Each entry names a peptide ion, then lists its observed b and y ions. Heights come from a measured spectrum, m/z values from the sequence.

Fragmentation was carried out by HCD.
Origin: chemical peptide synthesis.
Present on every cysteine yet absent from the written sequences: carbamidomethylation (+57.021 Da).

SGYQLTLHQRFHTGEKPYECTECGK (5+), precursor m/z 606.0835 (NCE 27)
145.061(100) b_2
147.113(24) y_1
204.134(16) y_2
308.124(37) b_3
364.165(27) y_3
436.183(18) b_4
493.208(11) y_4
572.226(35) y_9^2+
594.255(26) y_5
709.651(42) y_17^3+
754.286(19) y_6
755.337(74) y_18^3+
779.829(27) y_13^2+
793.032(36) y_19^3+
826.714(84) y_20^3+
864.409(96) y_21^3+
883.328(22) y_7
1143.445(20) y_9

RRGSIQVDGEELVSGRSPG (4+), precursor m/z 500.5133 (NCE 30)
173.092(7) y_2
260.124(1) y_3
280.643(4) y_6^2+
330.177(3) y_7^2+
349.706(1) b_6^2+
399.241(3) b_7^2+
416.225(1) y_4
456.754(20) b_8^2+
457.263(9) b_4
473.247(14) y_5
485.265(6) b_9^2+
509.602(2) b_14^3+
549.786(22) b_10^2+
560.279(67) y_6
580.643(1) b_16^3+
614.307(100) b_11^2+
659.347(20) y_7
670.849(50) b_12^2+
720.384(4) b_13^2+
772.431(2) y_8
901.474(1) y_9

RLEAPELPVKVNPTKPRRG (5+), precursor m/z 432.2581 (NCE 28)
232.140(1) y_2
270.192(4) b_2
271.168(1) y_7^3+
284.166(2) b_5^2+
342.205(1) y_9^3+
348.687(2) b_6^2+
357.722(1) y_6^2+
384.904(5) y_10^3+
399.235(24) b_3
405.229(1) b_7^2+
406.248(8) y_7^2+
417.926(7) y_11^3+
450.277(100) y_12^3+
463.270(13) y_8^2+
470.272(49) b_4
485.294(1) y_4
487.972(16) y_13^3+
512.804(27) y_9^2+
530.986(4) y_14^3+
563.337(8) y_15^3+
567.325(1) b_5
567.338(1) b_10^2+
576.852(59) y_10^2+
626.386(25) y_11^2+
674.912(20) y_12^2+
696.367(46) b_6
731.454(2) y_13^2+
795.976(1) y_14^2+
809.452(2) b_7
811.490(1) y_7

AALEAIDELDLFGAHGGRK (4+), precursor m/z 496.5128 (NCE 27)
143.081(5) b_2
147.113(1) y_1
256.166(5) b_3
277.152(1) y_8^3+
277.662(3) y_5^2+
303.214(1) y_2
313.180(1) y_6^2+
314.847(1) y_9^3+
341.691(11) y_7^2+
353.189(1) y_10^3+
360.235(1) y_3
385.208(9) b_4
390.884(2) y_11^3+
415.225(34) y_8^2+
417.257(5) y_4
456.245(21) b_5
471.767(31) y_9^2+
509.935(1) y_14^3+
529.281(100) y_10^2+
554.316(5) y_5
569.329(8) b_6
585.823(36) y_11^2+
614.323(1) y_17^3+
625.353(2) y_6
650.344(14) y_12^2+
682.374(8) y_7
684.356(7) b_7
707.857(31) y_13^2+
764.399(4) y_14^2+
799.918(8) y_15^2+
813.399(9) b_8
829.443(4) y_8
864.439(2) y_16^2+
926.483(1) b_9
942.527(1) y_9
1041.510(1) b_10
1057.554(1) y_10

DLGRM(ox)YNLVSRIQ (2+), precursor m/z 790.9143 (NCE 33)
147.076(96) y_1
229.118(41) b_2
260.160(33) y_2
286.140(4) b_3
415.248(4) y_7^2+
416.262(9) y_3
433.695(4) b_7^2+
442.241(16) b_4
490.237(7) b_8^2+
503.294(25) y_4
602.362(20) y_5
661.338(33) b_11^2+
715.446(14) y_6
717.880(13) b_12^2+
733.401(100) y_12^2+
829.489(18) y_7
979.467(8) b_8
992.552(16) y_8
1078.535(14) b_9
1139.588(5) y_9

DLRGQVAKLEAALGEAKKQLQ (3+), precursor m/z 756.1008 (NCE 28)
147.076(96) y_1
229.118(18) b_2
260.160(32) y_2
385.219(15) b_3
388.219(7) y_3
491.296(38) b_9^2+
516.314(17) y_4
555.817(33) b_10^2+
570.299(16) b_5
578.838(7) y_11^2+
591.336(36) b_11^2+
626.854(54) b_12^2+
644.409(11) y_5
683.396(100) b_13^2+
699.901(14) y_13^2+
711.907(11) b_14^2+
715.446(12) y_6
740.405(59) b_7
776.428(29) b_15^2+
811.947(14) b_16^2+
844.489(11) y_7
868.500(26) b_8
875.994(25) b_17^2+
901.510(84) y_8
940.042(27) b_18^2+
1004.071(23) b_19^2+
1014.594(30) y_9
1060.613(11) b_20^2+
1085.631(20) y_10
1156.668(11) y_11

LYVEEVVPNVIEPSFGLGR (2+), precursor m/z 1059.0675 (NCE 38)
175.119(12) y_1
232.140(3) y_2
277.155(30) b_2
345.224(2) y_3
376.223(16) b_3
402.246(6) y_4
505.266(9) b_4
549.314(3) y_5
634.308(11) b_5
733.399(56) y_7
862.442(8) y_8
975.526(9) y_9
1074.594(3) y_10
1188.637(3) y_11
1285.690(100) y_12
1384.736(17) b_12
1384.758(17) y_13
1483.827(5) y_14
1612.869(2) y_15

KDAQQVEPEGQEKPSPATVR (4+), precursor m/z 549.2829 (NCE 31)
175.119(2) y_1
222.116(2) b_4^2+
244.129(1) b_2
272.166(1) y_5^2+
274.187(1) y_2
286.145(10) b_5^2+
315.166(2) b_3
335.680(6) b_6^2+
364.208(2) y_7^2+
375.235(1) y_3
400.201(2) b_7^2+
428.256(1) y_8^2+
443.225(7) b_4
446.272(1) y_4
465.912(35) y_13^3+
492.777(1) y_9^2+
543.325(6) y_5
556.807(1) y_10^2+
571.283(28) b_5
585.317(18) y_11^2+
630.357(2) y_6
649.839(9) y_12^2+
670.352(20) b_6
698.365(100) y_13^2+
727.410(20) y_7
762.886(8) y_14^2+
799.394(10) b_7
812.420(2) y_15^2+
855.505(3) y_8
984.547(2) y_9
1169.627(1) y_11

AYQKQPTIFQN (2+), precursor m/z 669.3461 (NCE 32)
133.061(100) y_1
235.108(21) b_2
261.119(32) y_2
408.188(25) y_3
619.320(51) b_5
719.372(29) y_6
817.420(16) b_7
930.504(32) b_8

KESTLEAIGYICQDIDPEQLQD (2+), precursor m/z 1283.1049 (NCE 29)
262.103(18) y_2
375.187(15) y_3
503.246(15) y_4
688.351(20) b_6
729.341(100) y_6
759.388(35) b_7
844.368(26) y_7
872.472(79) b_8
929.494(15) b_9
1092.557(32) b_10
1096.015(8) b_19^2+
1152.557(13) b_20^2+
1205.641(33) b_11